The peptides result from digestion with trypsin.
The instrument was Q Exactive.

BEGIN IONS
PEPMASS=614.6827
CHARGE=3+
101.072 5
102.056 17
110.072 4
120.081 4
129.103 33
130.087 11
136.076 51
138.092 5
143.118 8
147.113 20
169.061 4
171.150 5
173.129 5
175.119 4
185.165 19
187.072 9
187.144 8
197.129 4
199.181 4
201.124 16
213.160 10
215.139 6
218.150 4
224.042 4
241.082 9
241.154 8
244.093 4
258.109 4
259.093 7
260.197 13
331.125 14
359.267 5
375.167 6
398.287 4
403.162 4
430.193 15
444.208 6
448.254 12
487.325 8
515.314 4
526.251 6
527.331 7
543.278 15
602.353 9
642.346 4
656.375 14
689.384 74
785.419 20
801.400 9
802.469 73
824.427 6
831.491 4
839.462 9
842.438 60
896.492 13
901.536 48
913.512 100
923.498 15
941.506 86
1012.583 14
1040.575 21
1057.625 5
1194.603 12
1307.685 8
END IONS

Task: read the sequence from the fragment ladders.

The uncharged mass of the precursor at m/z 614.6827 (3+) is 1841.026 Da.

y series from the C-terminal end, starting value H2O + H+ (19.018):
y1 147.113: +128.095 = K
y2 260.197: +113.084 = L/I
y3 359.267: +99.070 = V
y4 487.325: +128.058 = Q
y5 602.353: +115.028 = D
y6 689.384: +87.031 = S
y7 802.469: +113.085 = L/I
y8 901.536: +99.067 = V
y(n) 1057.625: +156.089 = a gap consistent with R, or G + V
Between the last y ion and the whole peptide (MH+): 784.41 = a stretch that the mass alone does not identify

Starting from a proton (1.007), the b series reads from the N-terminus:
b(n) 398.287: +397.280 = a stretch that the mass alone does not identify
b(n) 527.331: +129.044 = E
b(n) 656.375: +129.044 = E
b(n) 785.419: +129.044 = E
b(n) 842.438: +57.019 = G
b(n) 941.506: +99.068 = V
b(n) 1040.575: +99.069 = V

Putting the steps together: [gap 397.280]EEEGVVLSDQVLK. This is not a full sequence. L = Leu or Ile.

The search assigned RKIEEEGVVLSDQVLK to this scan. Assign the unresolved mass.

RKI accounts for the 397.280 gap (calc. 397.280).
The whole peptide comes to 1841.026 Da, against 1841.026 measured.

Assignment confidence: 0.99
Labelled peaks:
101.07  imm(Q)
102.06  imm(E)
129.10  y1-18
130.09  y1-17
147.11  y1
169.06  int. EG-18
173.13  int. LS-28
185.17  int. VL-28
187.07  int. EG
201.12  int. LS
213.16  int. VL
241.08  int. EE-18
244.09  int. DQ
259.09  int. EE
260.20  y2
331.13  int. SDQ
359.27  y3
398.29  b3
430.19  int. SDQV
444.21  int. LSDQ
487.33  y4
527.33  b4
602.35  y5
656.38  b5
689.38  y6
785.42  b6
802.47  y7
824.43  b7-18
839.46  b15-18^2
842.44  b7
901.54  y8
913.51  a8
923.50  b8-18
941.51  b8
1012.58  a9
1040.58  b9
1057.63  y10